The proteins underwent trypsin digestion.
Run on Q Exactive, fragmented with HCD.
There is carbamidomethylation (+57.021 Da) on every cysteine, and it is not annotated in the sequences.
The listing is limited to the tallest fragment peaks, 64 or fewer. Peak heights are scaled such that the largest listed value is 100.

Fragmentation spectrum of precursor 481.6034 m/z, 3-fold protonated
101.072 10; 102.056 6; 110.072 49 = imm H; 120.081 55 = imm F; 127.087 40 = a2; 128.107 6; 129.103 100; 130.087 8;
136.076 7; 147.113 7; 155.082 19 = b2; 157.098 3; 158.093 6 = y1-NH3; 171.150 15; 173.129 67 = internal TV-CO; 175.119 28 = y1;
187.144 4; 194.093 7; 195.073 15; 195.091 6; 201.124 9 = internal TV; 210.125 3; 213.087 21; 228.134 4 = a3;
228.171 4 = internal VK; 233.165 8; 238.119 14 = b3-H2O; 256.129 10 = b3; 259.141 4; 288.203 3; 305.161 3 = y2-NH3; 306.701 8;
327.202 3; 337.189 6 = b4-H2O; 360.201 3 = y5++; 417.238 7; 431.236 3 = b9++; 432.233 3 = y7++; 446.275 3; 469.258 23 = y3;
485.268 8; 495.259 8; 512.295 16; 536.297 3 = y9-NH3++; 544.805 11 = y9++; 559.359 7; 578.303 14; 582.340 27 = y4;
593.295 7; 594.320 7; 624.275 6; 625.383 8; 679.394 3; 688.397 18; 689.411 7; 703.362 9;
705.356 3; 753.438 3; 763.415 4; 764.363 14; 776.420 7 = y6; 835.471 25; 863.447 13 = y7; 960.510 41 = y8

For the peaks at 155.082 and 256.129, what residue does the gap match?
The residue mass of threonine (T) is 101.048, which matches the gap of 101.047.

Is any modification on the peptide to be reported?
No.

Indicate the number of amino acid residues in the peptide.
Peptide length = 13 residues.

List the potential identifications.
- GPTVKPSGHLFFR 99%

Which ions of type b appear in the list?
b2, b3 and b9.

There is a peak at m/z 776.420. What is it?
The ion at m/z 776.420 is y6, corresponding to the last 6 residues (GHLFFR), charge 1+.

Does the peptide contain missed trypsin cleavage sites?
None present.